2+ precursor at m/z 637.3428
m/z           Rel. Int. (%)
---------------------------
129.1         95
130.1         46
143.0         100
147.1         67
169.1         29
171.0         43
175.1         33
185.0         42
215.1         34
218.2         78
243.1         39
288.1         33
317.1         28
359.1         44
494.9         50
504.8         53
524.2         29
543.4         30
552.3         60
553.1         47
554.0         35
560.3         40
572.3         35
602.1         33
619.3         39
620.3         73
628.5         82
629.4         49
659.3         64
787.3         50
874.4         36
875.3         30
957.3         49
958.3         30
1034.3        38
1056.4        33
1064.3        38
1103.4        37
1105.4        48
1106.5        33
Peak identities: 147.1 y1, 218.2 y2, 317.1 y3, 560.3 y5, 659.3 y6, 787.3 y7, 874.4 y8, 494.9 y9²⁺, 1103.4 y10, 552.3 y10²⁺, 171.0 b2, 957.3 b9, 1056.4 b10, 129.1 y1-H2O, 143.0 a2, 543.4 y10-H2O²⁺ or y5-NH3, 628.5 prec-H2O²⁺, 958.3 b9 isotope
Leading candidate: GLDNSKVNEVAK
Estimated confidence: 0.99
PTMs: none; Elemental formula: C53H92N16O20; Calculated mass: 1272.6674 Da; Precursor mass error: +2.9 ppm; Organism: Exaiptasia diaphana; Order not shown by the fragments: G1-L2, N8-E9

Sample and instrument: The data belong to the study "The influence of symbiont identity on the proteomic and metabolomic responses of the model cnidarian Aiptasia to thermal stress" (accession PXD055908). The origin of the sample is Exaiptasia diaphana. The peptides result from digestion with trypsin. Instrument used: Orbitrap Fusion Lumos. Fragmentation used: HCD. Fragment masses are of low resolution, good to about 0.5 m/z.